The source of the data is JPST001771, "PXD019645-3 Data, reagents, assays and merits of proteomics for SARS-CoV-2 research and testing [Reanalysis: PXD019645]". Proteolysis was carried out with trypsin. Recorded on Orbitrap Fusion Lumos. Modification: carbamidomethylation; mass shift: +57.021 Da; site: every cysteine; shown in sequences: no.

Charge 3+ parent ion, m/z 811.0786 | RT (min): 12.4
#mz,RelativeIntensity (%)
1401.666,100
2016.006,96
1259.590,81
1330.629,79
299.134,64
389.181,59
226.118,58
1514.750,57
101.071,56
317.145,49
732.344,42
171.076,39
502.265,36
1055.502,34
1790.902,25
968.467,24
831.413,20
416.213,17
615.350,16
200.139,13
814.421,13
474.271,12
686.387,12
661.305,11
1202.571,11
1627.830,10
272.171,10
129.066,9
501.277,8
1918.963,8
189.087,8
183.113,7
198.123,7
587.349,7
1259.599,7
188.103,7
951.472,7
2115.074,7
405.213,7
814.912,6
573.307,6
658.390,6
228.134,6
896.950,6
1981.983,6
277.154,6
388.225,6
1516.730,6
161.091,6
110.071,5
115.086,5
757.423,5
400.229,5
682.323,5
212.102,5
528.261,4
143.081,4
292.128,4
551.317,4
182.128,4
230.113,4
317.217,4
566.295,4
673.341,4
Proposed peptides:
* STQVPQYLLAAGFSHVACTQPR (prob. 0.99)
Modified residues: only the fixed ones
Chemical formula: C107H167N31O32S
Precursor mass error: +1.1 ppm
Cleavages seen: 19 of 21
Order not shown by the fragments: S1-T2, P21-R22
Matched peaks:
| m/z | ion |
|---|---|
| 272.17 | y2+ +PR |
| 400.23 | y3+ +Q |
| 501.28 | y4+ +T |
| 661.31 | y5+ +C |
| 732.34 | y6+ +A |
| 831.41 | y7+ +V |
| 968.47 | y8+ +H |
| 1055.50 | y9+ +S |
| 1202.57 | y10+ +F |
| 1259.60 | y11+ +G |
| 1330.63 | y12+ +A |
| 1401.67 | y13+ +A |
| 1514.75 | y14+ +L |
| 1627.83 | y15+ +L |
| 814.42 | y15++ |
| 1790.90 | y16+ +Y |
| 1918.96 | y17+ +Q |
| 2016.01 | y18+ +P |
| 2115.07 | y19+ +V |
| 189.09 | b2+ +ST |
| 317.15 | b3+ +Q |
| 416.21 | b4+ +V |
| 951.47 | y17-NH3++ |
| 171.08 | b2-H2O+ |
| 299.13 | b3-H2O+ |
| 161.09 | a2+ |
| 115.09 | internal AA-CO |
| 129.07 | internal AG |
| 143.08 | internal AA |
| 198.12 | internal PQ-CO |
| 200.14 | internal QV-CO |
| 212.10 | internal TQ-H2O |
| 226.12 | internal PQ |
| 228.13 | internal QV |
| 230.11 | internal TQ |
| 277.15 | internal YL |
| 292.13 | internal QY |
| 389.18 | internal PQY |
| 405.21 | internal QYL |
| 502.27 | internal PQYL |
| 615.35 | internal PQYLL |
| 686.39 | internal PQYLLA |
| 101.07 | imm Q |
| 110.07 | imm H |